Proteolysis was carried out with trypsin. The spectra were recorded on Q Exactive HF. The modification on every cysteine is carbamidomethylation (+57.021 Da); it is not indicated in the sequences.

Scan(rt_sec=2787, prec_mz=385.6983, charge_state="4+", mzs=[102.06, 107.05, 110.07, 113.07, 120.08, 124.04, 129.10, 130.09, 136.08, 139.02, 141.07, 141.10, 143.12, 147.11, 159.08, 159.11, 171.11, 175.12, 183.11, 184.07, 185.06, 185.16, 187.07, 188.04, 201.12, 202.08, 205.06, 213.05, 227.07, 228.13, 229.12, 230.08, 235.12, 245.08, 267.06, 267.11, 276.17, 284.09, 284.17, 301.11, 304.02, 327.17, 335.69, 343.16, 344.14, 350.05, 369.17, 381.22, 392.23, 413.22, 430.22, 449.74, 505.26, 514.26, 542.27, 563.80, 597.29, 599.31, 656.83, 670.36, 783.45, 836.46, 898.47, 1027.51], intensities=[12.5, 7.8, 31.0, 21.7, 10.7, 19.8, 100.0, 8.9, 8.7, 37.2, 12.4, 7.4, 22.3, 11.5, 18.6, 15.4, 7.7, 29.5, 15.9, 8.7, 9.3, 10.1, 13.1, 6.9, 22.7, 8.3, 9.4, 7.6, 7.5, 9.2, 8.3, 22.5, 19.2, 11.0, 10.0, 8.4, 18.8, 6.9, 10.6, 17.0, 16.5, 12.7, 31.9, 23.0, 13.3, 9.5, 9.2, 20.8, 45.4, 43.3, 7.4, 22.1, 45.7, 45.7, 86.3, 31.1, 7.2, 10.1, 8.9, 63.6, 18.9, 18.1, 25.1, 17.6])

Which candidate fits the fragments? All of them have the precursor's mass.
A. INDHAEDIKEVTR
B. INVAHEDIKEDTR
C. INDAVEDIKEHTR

Answer: C

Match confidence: near certain
Fragment matches:
mz,ion
102.06,Imm-E
110.07,Imm-H
143.12,int AV-CO
159.08,int DA-CO
171.11,int AV
175.12,y1
187.07,int DA
201.12,int VE-CO
202.08,int ND-CO
227.07,int ED-H2O
228.13,b2
229.12,int VE
230.08,int ND
245.08,int ED
276.17,y2
301.11,int NDA
327.17,y5-NH3++
335.69,y5++
343.16,b3
344.14,int VED
392.23,y6++
413.22,y3
449.74,y7++
505.26,y8-H2O++
514.26,y8++
542.27,y4
563.80,y9++
599.31,y10++
656.83,y11++
670.36,y5
783.45,y6
898.47,y7
1027.51,y8